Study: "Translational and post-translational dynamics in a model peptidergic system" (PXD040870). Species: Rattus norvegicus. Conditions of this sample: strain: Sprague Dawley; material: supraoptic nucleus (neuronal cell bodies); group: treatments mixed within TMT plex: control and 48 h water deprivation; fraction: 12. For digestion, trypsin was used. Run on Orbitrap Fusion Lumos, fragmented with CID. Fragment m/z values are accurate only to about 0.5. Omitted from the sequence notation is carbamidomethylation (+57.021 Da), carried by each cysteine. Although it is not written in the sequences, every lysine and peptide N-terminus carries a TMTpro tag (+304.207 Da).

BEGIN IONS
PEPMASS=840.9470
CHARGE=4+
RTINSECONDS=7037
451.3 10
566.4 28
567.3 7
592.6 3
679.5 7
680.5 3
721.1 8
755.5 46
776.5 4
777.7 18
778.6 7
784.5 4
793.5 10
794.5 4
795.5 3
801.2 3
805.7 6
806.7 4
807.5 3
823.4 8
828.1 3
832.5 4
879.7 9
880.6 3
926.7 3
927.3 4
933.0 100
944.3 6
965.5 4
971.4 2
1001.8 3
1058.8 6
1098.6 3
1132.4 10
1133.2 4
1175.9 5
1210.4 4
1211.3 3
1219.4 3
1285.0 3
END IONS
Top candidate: DKPAYSGLLGFEDNFSSMNLDK
Probability correct: 99%
Modifications: only the fixed ones
Theoretical neutral mass: 3359.7529 Da
Precursor error: +1.8 ppm
Share of listed intensity explained: 39%
Species: Rattus norvegicus
Measured neutral mass: 3359.759 Da
Residues whose order the peaks leave open: D1-Y5, S6-L8, G10-F11
Peaks accounted for: 451.3 y1, 566.4 y2, 567.3 y2 13C, 592.6 b5++, 679.5 y3, 721.1 b8++, 776.5 y4-NH3, 777.7 b9++, 793.5 y4, 794.5 y4 13C, 879.7 b11++, 944.3 b12++, 1001.8 b13++, 1058.8 b14++, 1098.6 y7, 1132.4 b15++, 1175.9 b16++, 1219.4 b17++